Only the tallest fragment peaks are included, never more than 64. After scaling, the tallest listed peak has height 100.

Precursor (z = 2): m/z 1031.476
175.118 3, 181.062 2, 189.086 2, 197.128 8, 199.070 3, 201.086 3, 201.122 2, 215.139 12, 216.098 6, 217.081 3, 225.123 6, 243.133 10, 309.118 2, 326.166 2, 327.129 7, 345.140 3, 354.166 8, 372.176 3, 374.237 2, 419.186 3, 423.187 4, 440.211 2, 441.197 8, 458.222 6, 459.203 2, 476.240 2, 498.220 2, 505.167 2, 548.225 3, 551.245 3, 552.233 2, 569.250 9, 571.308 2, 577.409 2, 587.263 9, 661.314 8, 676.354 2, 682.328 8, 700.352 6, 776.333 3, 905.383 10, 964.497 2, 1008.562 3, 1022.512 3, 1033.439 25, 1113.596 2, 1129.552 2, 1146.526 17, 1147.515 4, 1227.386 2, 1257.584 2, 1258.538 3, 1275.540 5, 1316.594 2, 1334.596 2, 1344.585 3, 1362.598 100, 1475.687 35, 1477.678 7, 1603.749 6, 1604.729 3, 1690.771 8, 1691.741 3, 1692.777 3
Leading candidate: ELESQISELQEDLES(fo)ER
Estimated probability: 90%
Mods: formylation on S15; Matched intensity: 78%; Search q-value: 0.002; Protein match: Myosin-9 (MYH9, P35579); Position in protein: 1108-1124; Species: Homo sapiens; Observed mass: 2060.937 Da; Order not shown by the fragments: E1-L2, S7-E8, S15-E16
Interpreted peaks:
- 175.118: y1
- 189.086: ES-CO internal
- 199.070: ES-H2O internal
- 201.122: IS internal
- 215.139: a2
- 216.098: SQ internal
- 217.081: ES internal
- 225.123: b2-H2O
- 243.133: b2
- 327.129: ESQ-H2O internal
- 345.140: ESQ internal
- 354.166: b3-H2O
- 372.176: b3
- 419.186: y3
- 441.197: b4-H2O
- 458.222: LESQ internal
- 459.203: b4
- 548.225: y4
- 569.250: b5-H2O
- 587.263: b5
- 661.314: y5
- 700.352: b6
- 776.333: y6
- 905.383: y7
- 1033.439: y8
- 1146.526: y9
- 1258.538: y10-NH3
- 1344.585: y11-H2O
- 1362.598: y11
- 1475.687: y12
- 1603.749: y13
- 1690.771: y14

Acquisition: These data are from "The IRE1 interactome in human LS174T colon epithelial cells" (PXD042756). The sample material stems from Homo sapiens. Experimental condition: strain: LS174T; material: colon epithelial cell line. Proteolysis: trypsin. Acquisition was done on Q Exactive. The peak lists were processed by MaxQuant, which moves fragments of known charge to their 1+ m/z.